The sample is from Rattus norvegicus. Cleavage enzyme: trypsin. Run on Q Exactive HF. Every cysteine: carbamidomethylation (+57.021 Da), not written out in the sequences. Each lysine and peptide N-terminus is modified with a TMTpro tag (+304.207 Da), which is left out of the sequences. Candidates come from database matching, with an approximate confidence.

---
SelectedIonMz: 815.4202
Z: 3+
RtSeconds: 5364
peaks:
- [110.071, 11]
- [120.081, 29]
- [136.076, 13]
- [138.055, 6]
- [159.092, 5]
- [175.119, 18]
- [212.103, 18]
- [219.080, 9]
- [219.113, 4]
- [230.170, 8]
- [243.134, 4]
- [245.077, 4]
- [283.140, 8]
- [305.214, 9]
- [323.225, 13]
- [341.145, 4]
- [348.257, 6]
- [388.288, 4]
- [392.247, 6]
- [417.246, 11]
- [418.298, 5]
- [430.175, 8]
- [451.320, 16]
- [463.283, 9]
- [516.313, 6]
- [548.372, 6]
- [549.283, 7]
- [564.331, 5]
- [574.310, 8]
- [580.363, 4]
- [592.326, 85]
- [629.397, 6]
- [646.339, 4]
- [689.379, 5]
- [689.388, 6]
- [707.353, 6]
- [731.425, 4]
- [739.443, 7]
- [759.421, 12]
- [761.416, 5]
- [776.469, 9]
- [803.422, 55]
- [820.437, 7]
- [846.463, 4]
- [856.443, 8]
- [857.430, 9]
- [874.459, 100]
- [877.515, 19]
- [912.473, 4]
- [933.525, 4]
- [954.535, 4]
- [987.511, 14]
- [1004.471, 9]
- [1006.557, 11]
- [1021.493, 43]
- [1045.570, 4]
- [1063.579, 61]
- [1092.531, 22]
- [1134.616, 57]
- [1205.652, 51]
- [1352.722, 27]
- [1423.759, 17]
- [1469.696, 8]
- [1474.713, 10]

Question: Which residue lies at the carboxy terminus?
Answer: R, arginine.

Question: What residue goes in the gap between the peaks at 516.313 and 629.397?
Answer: With a residue mass of 113.084, leucine or isoleucine (L/I) matches the gap of 113.084.

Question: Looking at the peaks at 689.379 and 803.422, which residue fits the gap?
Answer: The separation is 114.043, consistent with asparagine (N) at residue mass 114.043.

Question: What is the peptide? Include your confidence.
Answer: SAEPNAM[Oxidation]AFAAGETFLVLER (very high)

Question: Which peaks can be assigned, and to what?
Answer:
175.119 → y1
417.246 → y3
516.313 → y4
629.397 → y5
776.469 → y6
877.515 → y7
1006.557 → y8
1063.579 → y9
1134.616 → y10
1205.652 → y11
1352.722 → y12
1423.759 → y13
392.247 → b1
463.283 → b2
592.326 → b3
689.379 → b4
803.422 → b5
874.459 → b6
1021.493 → b7
1092.531 → b8
1045.570 → y9-H2O
574.310 → b3-H2O
856.443 → b6-H2O
857.430 → b6-NH3
1004.471 → b7-NH3
564.331 → a3
846.463 → a6
212.103 → int(PN)
219.080 → int(AM[Oxidation])
219.113 → int(AF)
243.134 → int(LE)
283.140 → int(PNA)
341.145 → int(EPN)
430.175 → int(PNAM[Oxidation])
120.081 → imm(F)
305.214 → intact tag

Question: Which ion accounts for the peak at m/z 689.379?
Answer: m/z 689.379 is labelled b4, which refers to the first 4 residues (SAEP), charge 1+.

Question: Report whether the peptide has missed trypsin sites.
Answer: None.